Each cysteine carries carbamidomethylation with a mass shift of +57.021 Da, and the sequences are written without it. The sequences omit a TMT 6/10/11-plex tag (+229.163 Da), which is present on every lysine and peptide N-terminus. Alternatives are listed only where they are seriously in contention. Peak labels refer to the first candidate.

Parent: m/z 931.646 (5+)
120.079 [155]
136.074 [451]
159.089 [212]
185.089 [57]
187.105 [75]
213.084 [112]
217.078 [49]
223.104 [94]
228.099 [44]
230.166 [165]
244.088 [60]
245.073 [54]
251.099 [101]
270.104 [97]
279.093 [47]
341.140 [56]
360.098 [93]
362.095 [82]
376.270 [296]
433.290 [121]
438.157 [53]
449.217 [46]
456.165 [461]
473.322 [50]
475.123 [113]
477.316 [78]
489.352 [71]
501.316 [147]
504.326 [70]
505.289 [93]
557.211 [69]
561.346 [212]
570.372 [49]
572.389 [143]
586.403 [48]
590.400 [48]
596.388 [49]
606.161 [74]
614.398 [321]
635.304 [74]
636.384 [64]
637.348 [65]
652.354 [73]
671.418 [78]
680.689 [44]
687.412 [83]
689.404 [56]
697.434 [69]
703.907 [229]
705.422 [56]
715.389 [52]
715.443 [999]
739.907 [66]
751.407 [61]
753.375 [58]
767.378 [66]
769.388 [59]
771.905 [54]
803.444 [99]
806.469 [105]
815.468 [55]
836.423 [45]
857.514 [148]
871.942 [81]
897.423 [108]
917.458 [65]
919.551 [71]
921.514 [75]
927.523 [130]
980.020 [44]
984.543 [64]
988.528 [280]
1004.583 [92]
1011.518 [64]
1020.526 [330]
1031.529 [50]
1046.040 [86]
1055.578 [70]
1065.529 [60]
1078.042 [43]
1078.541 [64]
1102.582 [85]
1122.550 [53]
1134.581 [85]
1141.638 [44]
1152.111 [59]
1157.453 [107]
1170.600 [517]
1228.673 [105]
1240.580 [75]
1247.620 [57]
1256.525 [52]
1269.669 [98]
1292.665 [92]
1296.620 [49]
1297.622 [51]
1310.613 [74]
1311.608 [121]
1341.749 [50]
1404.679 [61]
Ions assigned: 376.270 [y1 +K]; 489.352 [y2 +L]; 636.384 [y3 +M(ox)]; 751.407 [y4 +D]; 921.514 [y6 +GI]; 1292.665 [y9 +SHF]; 771.905 [y11^2 +HL]; 836.423 [y12^2 +E]; 871.942 [y13^2 +A]; 1020.526 [y16^2 +PSL]; 680.689 [y16^3]; 1078.042 [y17^2 +D]; 1134.581 [y18^2 +L]; 501.316 [b3 +LGT]; 614.398 [b4 +I]; 715.443 [b5 +T]; 927.523 [b7 +PD]; 984.543 [b8 +G]; 1055.578 [b9 +A]; 1170.600 [b10 +D]; 1269.669 [b11 +V]; 572.389 [y3-64]; 687.412 [y4-64]; 857.514 [y6-64]; 1004.583 [y7-64]; 1141.638 [y8-64]; 1228.673 [y9-64]; 1341.749 [y10-64]; 739.907 [y11-64^2]; 988.528 [y16-64^2]; 1011.518 [y16-18^2]; 1046.040 [y17-64^2]; 1102.582 [y18-64^2]; 596.388 [b4-18]; 697.434 [b5-18]; 473.322 [a3]; 586.403 [a4]; 185.089 [PS internal]; 213.084 [PD internal]; 217.078 [DE-28 internal]; 223.104 [YS-28 internal]; 244.088 [DGA internal]; 245.073 [DE internal]; 251.099 [YS internal]; 270.104 [PDG internal]; 279.093 [YD internal]; 341.140 [PDGA internal]; 360.098 [DED internal]; 362.095 [DDM internal]; 456.165 [PDGAD internal]; 475.123 [DEDD internal]; 635.304 [PSLAEH internal]; 120.079 [immonium F]; 136.074 [immonium Y]; 230.166 [whole tag]; 1078.541 [y17^2 isotope]
Leading candidate: LGTITPDGADVYSYDEDDMVLDPSLAEHLSHFGIDM(ox)LK
Estimated probability: 0.90
Monoisotopic mass: 4653.2548 Da; Share of listed intensity explained: 69%; Cleavages seen: 20 of 37; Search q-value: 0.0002; Protein: Ubiquitin carboxyl-terminal hydrolase 5 (Usp5, P56399); Location: 248-285; Measured neutral mass: 4653.194 Da; Order not shown by the fragments: L1-T3, P6-D7, Y12-V20, P23-L25, H28-L29, S30-F32, G33-I34

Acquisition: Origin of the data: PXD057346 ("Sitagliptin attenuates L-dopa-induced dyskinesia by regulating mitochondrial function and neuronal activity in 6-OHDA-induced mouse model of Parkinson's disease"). The specimen is from Mus musculus. Recorded for this sample: run type: fraction series; material: striatum; mixed conditions: vehicle + L-dopa and sitagliptin + L-dopa; fraction: fraction 09. The digest was prepared with trypsin. Instrument = Orbitrap Exploris 240; fragmentation = HCD.